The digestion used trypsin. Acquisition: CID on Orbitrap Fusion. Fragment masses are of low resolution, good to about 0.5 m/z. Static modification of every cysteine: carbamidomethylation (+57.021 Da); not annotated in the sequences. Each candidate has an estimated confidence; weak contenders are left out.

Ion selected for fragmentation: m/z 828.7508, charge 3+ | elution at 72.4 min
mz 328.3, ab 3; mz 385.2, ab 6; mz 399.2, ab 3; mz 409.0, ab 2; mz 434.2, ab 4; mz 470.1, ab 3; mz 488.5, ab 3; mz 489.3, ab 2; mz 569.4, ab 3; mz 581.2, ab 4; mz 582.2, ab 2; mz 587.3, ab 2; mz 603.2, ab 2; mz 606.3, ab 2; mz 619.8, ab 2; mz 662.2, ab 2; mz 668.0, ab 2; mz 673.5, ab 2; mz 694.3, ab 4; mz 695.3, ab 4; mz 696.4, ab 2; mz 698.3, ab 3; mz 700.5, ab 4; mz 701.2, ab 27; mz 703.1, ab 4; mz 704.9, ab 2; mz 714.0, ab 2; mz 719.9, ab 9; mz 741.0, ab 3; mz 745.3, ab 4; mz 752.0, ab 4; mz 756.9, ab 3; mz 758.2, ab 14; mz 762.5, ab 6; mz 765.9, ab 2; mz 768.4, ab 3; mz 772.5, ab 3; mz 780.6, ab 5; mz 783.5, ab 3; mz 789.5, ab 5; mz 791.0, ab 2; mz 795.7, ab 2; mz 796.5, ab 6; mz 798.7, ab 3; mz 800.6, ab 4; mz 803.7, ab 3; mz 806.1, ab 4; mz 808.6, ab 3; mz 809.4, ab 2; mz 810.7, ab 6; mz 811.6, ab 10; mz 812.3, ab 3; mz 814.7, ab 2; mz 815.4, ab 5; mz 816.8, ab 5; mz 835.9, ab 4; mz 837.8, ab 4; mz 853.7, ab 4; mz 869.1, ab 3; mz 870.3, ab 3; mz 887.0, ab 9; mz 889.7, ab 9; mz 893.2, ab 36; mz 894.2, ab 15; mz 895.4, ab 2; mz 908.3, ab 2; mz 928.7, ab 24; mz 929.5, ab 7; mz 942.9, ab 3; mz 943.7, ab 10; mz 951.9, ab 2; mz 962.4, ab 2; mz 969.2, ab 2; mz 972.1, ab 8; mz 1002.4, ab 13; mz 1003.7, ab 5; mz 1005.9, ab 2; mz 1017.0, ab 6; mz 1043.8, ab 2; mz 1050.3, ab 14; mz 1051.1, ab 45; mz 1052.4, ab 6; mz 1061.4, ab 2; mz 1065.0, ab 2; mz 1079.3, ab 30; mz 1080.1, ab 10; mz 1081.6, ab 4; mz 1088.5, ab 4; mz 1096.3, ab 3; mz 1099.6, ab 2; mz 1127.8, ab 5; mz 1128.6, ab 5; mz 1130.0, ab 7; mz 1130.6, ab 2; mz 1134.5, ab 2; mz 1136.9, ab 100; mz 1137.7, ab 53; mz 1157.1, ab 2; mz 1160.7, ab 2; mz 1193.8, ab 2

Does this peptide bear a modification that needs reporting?
None to report.

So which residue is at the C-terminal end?
R = arginine.

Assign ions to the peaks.
796.5 is y6, 893.2 is y15++, 928.7 is y16++ +A, 1002.4 is y17++ +F, 1050.3 is y18++ +P, 1079.3 is y19++ +G, 719.9 is y19+++, 1136.9 is y20++ +D, 758.2 is y20+++, 328.3 is b3 +VID, 385.2 is b4 +G, 815.4 is b8, 962.4 is b9 +F

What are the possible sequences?
VIDGPFADFNGVVEEVNYEKSR
Posterior probability: 0.99
Alternatives: none

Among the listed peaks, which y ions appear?
y6, y15, y16, y17, y18, y19 and y20.

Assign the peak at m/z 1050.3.
The annotation at m/z 1050.3 is y18++, which stands for the last 18 residues (PFADFNGVVEEVNYEKSR), charge 2+.